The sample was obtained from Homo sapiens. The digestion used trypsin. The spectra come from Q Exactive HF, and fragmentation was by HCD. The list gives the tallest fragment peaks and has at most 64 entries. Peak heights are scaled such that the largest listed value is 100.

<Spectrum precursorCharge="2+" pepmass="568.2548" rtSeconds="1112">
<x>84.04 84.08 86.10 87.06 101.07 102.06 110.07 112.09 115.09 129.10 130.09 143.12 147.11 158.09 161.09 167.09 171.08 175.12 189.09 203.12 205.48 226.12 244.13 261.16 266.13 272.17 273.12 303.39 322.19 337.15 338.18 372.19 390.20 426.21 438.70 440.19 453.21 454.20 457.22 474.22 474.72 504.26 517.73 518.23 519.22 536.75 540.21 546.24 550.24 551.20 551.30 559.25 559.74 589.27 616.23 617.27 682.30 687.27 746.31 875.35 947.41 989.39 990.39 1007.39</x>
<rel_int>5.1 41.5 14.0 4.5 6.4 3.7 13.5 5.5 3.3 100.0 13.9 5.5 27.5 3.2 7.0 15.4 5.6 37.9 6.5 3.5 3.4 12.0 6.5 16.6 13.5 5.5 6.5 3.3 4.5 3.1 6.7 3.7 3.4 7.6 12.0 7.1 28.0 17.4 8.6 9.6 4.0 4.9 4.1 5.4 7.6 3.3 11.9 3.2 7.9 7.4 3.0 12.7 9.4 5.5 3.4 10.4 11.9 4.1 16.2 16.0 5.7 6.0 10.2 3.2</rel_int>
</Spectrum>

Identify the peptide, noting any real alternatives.
TSAH(+57.02)YEENK [good, 90%]

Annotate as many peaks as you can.
imm E-H2O (84.04) | imm K-NH3 (84.08) | imm N (87.06) | imm E (102.06) | imm H (110.07) | y1-H2O (129.10) | y1-NH3 (130.09) | y1 (147.11) | a2 (161.09) | b2-H2O (171.08) | b2 (189.09) | y2-NH3 (244.13) | y2 (261.16) | y3-H2O (372.19) | y3 (390.20) | a4 (426.21) | y6++ (438.70) | b4 (454.20) | y7++ (474.22) | y8++ (517.73) | y8++ isotope (518.23) | parent-H2O++ (559.25) | parent-NH3++ (559.74) | a5 (589.27) | int(H(+57.02)YEE) (616.23) | b5 (617.27) | y5 (682.30) | b6 (746.31) | b7 (875.35) | y7 (947.41) | b8 (989.39)

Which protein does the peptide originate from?
Cytoplasmic FMR1-interacting protein 1 (CYFIP1, Q7L576), residues 321 to 329 (not unique: other genes encoding it, 1).